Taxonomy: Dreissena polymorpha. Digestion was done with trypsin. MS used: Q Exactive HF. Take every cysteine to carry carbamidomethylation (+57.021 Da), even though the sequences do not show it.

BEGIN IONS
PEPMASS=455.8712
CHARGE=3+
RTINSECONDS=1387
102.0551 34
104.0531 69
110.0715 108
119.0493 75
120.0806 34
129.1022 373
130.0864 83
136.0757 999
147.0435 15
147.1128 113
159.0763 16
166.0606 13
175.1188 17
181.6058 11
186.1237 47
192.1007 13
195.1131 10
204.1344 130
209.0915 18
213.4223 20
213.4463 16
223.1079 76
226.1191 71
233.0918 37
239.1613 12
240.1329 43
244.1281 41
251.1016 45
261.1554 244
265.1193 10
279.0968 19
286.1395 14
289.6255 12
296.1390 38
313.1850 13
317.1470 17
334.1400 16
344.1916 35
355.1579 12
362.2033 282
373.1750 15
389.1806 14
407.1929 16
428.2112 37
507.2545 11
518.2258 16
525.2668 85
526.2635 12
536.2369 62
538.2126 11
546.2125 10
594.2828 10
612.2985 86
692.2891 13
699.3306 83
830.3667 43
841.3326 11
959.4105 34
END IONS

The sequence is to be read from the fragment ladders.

The neutral mass of the precursor (m/z 455.8712, 3+) is 1364.592 Da.

y ladder (C-terminus first), start = water + proton (19.018):
y1 147.1128: +128.0950 = K
y2 204.1344: +57.0216 = G
y3 261.1554: +57.0210 = G
y4 362.2033: +101.0479 = T
y5 525.2668: +163.0635 = Y
y6 612.2985: +87.0317 = S
y7 699.3306: +87.0321 = S
y8 830.3667: +131.0361 = M
y9 959.4105: +129.0438 = E
Difference between MH+ and the last y ion: 406.19 = an unread stretch

Here is the b series, read from the N-terminus and starting from a proton (1.007):
b2 279.0968: +278.0895 = a gap that could be D + Y, or F + M, or M + M(+15.99)
b3 407.1929: +128.0961 = K
b4 536.2369: +129.0440 = E
b ion 841.3326: +305.0957 = an unread stretch

So far the sequence reads {278.0895}KEMSSYTGGK, with masses in place of the unread parts.

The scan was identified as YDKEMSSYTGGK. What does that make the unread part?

YD weighs 278.090, for the gap of 278.0895.
Whole peptide: calculated 1364.592 Da, measured 1364.592.

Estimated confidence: 99%
Peak labels:
* 136.0757 = immonium Y
* 129.1022 = y1-H2O
* 362.2033 = y4
* 261.1554 = y3
* 204.1344 = y2
* 147.1128 = y1
* 612.2985 = y6
* 525.2668 = y5
* 699.3306 = y7
* 130.0864 = y1-NH3
* 104.0531 = immonium M
* 536.2369 = b4
* 186.1237 = y2-H2O
* 251.1016 = a2
* 830.3667 = y8
* 244.1281 = y3-NH3
* 344.1916 = y4-H2O
* 959.4105 = y9
* 102.0551 = immonium E
* 279.0968 = b2
* 518.2258 = b4-H2O
* 407.1929 = b3
* 159.0763 = internal TG
* 334.1400 = b5++
* 389.1806 = b3-H2O
* 507.2545 = y5-H2O
* 841.3326 = b7
* 181.6058 = y4++
* 594.2828 = y6-H2O
* 265.1193 = internal YT